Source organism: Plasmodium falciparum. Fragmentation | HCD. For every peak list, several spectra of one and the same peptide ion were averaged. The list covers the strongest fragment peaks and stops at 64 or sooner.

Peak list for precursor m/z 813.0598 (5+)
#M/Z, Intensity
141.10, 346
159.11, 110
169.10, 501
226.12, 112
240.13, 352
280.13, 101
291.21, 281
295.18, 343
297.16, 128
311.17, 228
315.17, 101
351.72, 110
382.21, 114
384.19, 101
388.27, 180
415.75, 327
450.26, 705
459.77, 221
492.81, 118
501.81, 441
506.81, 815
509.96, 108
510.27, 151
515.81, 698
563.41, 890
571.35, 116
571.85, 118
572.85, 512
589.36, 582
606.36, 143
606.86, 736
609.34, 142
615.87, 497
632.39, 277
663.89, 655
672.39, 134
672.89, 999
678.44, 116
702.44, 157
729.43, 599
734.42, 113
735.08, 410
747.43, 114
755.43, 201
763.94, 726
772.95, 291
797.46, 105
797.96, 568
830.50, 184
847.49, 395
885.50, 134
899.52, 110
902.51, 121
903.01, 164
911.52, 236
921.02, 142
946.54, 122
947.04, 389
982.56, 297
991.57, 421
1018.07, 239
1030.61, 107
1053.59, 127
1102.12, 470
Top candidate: [iTRAQ4plex]-GK[iTRAQ4plex]DIQSLLSNLSVGSAPAAAAQVTTEK[iTRAQ4plex]PSEDK[iTRAQ4plex]K[iTRAQ4plex], confident
Modified residues: an iTRAQ 4-plex tag on the N-terminus, an iTRAQ 4-plex tag on K2, an iTRAQ 4-plex tag on K27, an iTRAQ 4-plex tag on K32 and an iTRAQ 4-plex tag on K33
Molecular formula: C162[13C]15H302N45[15N]5O57
Calculated monoisotopic mass: 4060.2625 Da
Share of listed intensity explained: 84%
Backbone bonds with an ion: 22 of 32
Residues whose order the peaks leave open: G1-D3, S6-L7, L8-S9, V13-A16, T25-E26, P28-E30
Ion assignments: 141.10 AP-CO internal | 169.10 AP internal | 240.13 APA internal | 291.21 y1 | 295.18 b3++ | 297.16 LSN-H2O internal | 311.17 APAA internal | 315.17 LSN internal | 351.72 b4++ | 382.21 PAAAA internal | 415.75 b5++ | 450.26 b6-H2O++ | 506.81 b7-H2O++ | 510.27 PAAAAQ internal | 515.81 b7++ | 563.41 y2 | 589.36 b3 | 606.86 b9-H2O++ | 615.87 b9++ | 632.39 y7++ | 663.89 b10-H2O++ | 672.89 b10++ | 678.44 y3 | 702.44 b4 | 729.43 b11++ | 735.08 y17+++ | 747.43 y9++ | 763.94 b12-H2O++ | 772.95 b12++ | 797.96 y10++ | 830.50 b5 | 847.49 y11++ | 885.50 b15-H2O++ | 899.52 b6-H2O | 902.51 y12-H2O++ | 903.01 y12-NH3++ | 911.52 y12++ | 921.02 b16-H2O++ | 947.04 y13++ | 982.56 y14++ | 991.57 y6 | 1018.07 y15++ | 1030.61 b7 | 1053.59 y16++ | 1102.12 y17++